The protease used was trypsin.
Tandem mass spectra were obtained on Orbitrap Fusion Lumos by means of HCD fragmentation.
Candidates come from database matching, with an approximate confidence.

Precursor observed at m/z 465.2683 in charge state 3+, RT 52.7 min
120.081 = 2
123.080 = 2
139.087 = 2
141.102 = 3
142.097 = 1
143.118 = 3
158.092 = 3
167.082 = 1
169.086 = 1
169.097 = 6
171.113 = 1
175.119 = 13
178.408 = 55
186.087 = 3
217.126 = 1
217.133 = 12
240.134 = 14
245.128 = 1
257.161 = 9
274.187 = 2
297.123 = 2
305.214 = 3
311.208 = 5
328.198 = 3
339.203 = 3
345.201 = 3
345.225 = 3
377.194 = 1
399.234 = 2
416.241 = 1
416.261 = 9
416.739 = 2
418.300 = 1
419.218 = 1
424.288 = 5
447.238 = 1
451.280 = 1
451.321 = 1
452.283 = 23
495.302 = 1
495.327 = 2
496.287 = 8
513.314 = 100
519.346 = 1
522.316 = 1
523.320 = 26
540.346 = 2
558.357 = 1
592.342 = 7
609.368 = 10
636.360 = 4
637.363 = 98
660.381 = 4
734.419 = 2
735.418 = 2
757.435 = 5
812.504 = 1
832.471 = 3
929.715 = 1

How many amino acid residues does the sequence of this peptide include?
A total of 10 residues.

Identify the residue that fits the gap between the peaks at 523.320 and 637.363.
Delta = 114.043; match: asparagine (N) (residue mass 114.043).

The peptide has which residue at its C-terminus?
It is arginine (R).

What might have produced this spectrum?
[+304.2071]-FANPFPAAVR
Estimated probability: 99%

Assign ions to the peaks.
175.119 [y1] | 274.187 [y2] | 345.225 [y3] | 416.261 [y4] | 513.314 [y5] | 257.161 [y5++] | 660.381 [y6] | 757.435 [y7] | 452.283 [b1] | 523.320 [b2] | 637.363 [b3] | 734.419 [b4] | 158.092 [y1-NH3] | 328.198 [y3-NH3] | 399.234 [y4-NH3] | 496.287 [y5-NH3] | 424.288 [a1] | 495.327 [a2] | 609.368 [a3] | 141.102 [internal PA-CO] | 143.118 [internal AV-CO] | 169.097 [internal PA] | 171.113 [internal AV] | 186.087 [internal AN] | 217.133 [internal PF-CO] | 240.134 [internal PAA] | 245.128 [internal PF] | 339.203 [internal PAAV] | 120.081 [imm(F)] | 305.214 [tag ion]

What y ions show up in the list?
y1, y2, y3, y4, y5, y6 and y7.